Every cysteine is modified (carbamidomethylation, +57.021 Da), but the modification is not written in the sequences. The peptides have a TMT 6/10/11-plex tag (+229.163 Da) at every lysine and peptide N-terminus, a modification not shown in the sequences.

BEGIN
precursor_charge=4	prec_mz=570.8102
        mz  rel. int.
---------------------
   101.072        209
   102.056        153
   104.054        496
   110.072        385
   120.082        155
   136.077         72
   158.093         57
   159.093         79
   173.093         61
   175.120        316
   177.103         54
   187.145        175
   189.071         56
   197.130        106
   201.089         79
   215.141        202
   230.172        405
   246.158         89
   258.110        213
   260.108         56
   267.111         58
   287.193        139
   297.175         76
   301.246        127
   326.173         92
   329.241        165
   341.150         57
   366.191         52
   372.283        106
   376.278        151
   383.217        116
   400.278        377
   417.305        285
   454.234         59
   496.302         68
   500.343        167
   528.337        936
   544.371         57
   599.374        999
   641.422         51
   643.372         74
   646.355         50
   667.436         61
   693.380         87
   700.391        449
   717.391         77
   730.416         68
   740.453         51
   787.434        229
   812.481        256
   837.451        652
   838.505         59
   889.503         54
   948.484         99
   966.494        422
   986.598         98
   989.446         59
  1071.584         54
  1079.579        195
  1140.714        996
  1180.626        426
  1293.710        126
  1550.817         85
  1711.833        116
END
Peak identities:
ion	m/z
y1	175.120
y2	246.158
y3	383.217
y4	496.302
y5	643.372
y6	700.391
y7	837.451
y8	966.494
y9	1079.579
y10	1180.626
y11	1293.710
y14	1550.817
b1	287.193
b2	400.278
b3	528.337
b4	599.374
b5	730.416
b6	787.434
y1-NH3	158.093
y3-NH3	366.191
y8-H2O	948.484
a2	372.283
a3	500.343
internal-AE-CO	173.093
internal-IT-CO	187.145
internal-MG	189.071
internal-IT-H2O	197.130
internal-AE	201.089
internal-IT	215.141
internal-GAE	258.110
internal-AMG	260.108
internal-EH	267.111
imm Q	101.072
imm E	102.056
imm M	104.054
imm H	110.072
imm F	120.082
tag ion	230.172
Possible sequences:
- GLQAMGAEITIEHGFIHAR 99%
Matched intensity: 73%; Bond coverage: 17 of 18; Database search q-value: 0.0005; Source protein: UDP-N-acetylglucosamine 1-carboxyvinyltransferase (murA, Q0K685); Measured neutral mass: 2279.212 Da; Residues whose order the peaks leave open: A7-E8

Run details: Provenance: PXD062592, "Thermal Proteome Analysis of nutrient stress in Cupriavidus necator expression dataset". Sample from Cupriavidus necator H16. Digested with trypsin. The mass spectrometer was Q Exactive. Note that fragments of known charge are reported as if singly charged.